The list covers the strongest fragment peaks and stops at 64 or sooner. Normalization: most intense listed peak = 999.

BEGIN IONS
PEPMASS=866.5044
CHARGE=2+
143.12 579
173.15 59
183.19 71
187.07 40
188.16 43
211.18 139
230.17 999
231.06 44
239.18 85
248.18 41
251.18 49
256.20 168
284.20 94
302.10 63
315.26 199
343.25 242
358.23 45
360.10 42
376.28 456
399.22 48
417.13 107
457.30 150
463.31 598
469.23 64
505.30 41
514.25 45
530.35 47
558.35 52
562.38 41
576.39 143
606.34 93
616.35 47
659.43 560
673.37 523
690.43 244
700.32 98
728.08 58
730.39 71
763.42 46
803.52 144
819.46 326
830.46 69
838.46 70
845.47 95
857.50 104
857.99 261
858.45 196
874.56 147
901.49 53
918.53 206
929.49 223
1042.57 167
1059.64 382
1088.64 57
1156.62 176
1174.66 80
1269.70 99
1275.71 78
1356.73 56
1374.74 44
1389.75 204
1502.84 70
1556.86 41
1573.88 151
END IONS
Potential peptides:
* [+229.1629]-INTDGQALNLSK[+229.1629] (confidence 0.99)
Formula: C69[13C]8H132N18[15N]2O24
Mass error: +0.6 ppm
Intensity explained: 61%
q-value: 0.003
Residues the ladder does not order: none
Peak identities: [(376.28, "y1 +K[+229.1629]"), (463.31, "y2 +S"), (576.39, "y3 +L"), (690.43, "y4 +N"), (803.52, "y5 +L"), (874.56, "y6 +A"), (1059.64, "y8 +GQ"), (1174.66, "y9 +D"), (1275.71, "y10 +T"), (1389.75, "y11 +N"), (343.25, "b1 +[+229.1629]-I"), (457.30, "b2 +N"), (558.35, "b3 +T"), (673.37, "b4 +D"), (730.39, "b5 +G"), (858.45, "b6 +Q"), (929.49, "b7 +A"), (1042.57, "b8 +L"), (1156.62, "b9 +N"), (1269.70, "b10 +L"), (1356.73, "b11 +S"), (315.26, "a1"), (530.35, "a3"), (830.46, "a6"), (901.49, "a7"), (857.50, "prec-18(2+)"), (857.99, "prec-17(2+)"), (230.17, "intact tag")]

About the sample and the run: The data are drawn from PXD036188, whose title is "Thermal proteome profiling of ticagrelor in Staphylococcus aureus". The material is from Staphylococcus aureus. Conditions of this sample: tmt mix: ticagrelor doses and temperatures (2D thermal proteome profiling). Protein digestion was performed with trypsin. These spectra were measured on Q Exactive.